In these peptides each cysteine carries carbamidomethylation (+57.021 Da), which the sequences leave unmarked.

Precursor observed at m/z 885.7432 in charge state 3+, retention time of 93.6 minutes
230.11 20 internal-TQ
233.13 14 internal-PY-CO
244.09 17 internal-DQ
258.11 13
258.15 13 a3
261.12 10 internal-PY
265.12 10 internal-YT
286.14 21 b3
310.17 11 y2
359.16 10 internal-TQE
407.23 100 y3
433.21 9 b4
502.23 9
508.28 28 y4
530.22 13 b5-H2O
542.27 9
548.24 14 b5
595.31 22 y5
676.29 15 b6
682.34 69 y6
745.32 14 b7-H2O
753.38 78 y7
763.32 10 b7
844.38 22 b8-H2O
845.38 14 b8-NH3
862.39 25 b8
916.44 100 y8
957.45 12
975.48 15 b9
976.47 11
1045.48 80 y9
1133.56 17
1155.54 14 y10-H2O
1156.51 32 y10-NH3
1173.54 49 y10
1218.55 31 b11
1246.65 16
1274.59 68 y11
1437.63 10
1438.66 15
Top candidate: N[Deamidated]GLFDQSVLNEYTQEYASSTPYK
Confidence: firm
Error: +2.0 ppm; Bonds covered: 18 of 22; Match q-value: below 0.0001; Protein's organism: Sordaria macrospora; Order not fixed by the main ion series: N1-L3, N10-E11, Y22-K23

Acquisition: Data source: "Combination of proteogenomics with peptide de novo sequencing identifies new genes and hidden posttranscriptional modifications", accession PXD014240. The sample was sourced from Sordaria macrospora. The sample: strain: R19027 (wild type); genotype: wild type; genome: PRJNA391581; material: mycelium; time: 7 days; medium: BMM liquid medium; method: trypsin digestion, pH 8. Digested with trypsin.